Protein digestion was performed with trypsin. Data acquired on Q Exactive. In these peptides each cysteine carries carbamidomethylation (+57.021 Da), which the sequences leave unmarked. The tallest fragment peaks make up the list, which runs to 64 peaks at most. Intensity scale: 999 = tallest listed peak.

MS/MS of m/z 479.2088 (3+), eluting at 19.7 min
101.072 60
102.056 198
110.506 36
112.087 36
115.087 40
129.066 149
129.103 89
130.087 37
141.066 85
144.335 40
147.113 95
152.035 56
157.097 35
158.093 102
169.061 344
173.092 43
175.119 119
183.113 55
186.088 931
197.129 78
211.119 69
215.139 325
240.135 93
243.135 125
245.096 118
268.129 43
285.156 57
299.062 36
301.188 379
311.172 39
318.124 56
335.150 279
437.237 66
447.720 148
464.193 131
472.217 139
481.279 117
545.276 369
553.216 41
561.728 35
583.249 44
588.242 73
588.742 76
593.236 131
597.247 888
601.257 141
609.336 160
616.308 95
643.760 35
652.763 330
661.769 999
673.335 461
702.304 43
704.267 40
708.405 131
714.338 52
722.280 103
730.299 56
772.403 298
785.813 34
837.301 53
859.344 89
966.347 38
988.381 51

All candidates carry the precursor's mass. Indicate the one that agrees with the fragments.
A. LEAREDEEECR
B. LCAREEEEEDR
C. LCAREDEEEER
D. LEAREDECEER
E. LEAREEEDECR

LEAREDEEECR (A). Matched ions (b and y): 12 for A, 2 for B, 2 for C, 10 for D and 9 for E.

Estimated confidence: 0.99
Annotation: 102.056 (imm(E)), 112.087 (imm(R-NH3)), 158.093 (y_1-NH3), 175.119 (y_1), 215.139 (a_2), 243.135 (b_2), 318.124 (y_2-NH3), 335.150 (y_2), 464.193 (y_3), 472.217 (ARED internal), 553.216 (y_8-NH3^2), 561.728 (y_8^2), 588.242 (y_9-H2O^2), 588.742 (y_9-H2O^2 iso1), 593.236 (y_4), 597.247 (y_9^2), 652.763 (y_10-H2O^2), 661.769 (y_10^2), 704.267 (y_5-H2O), 714.338 (b_6), 722.280 (y_5), 837.301 (y_6), 966.347 (y_7)
Likely co-fragmented peptide: GQVGAPM[+15.9949]PGK [z=2] - 147.113 (y_1), 186.088 (b_2), 285.156 (b_3), 301.188 (y_3), 545.276 (y_5), 673.335 (y_7), 772.403 (y_8)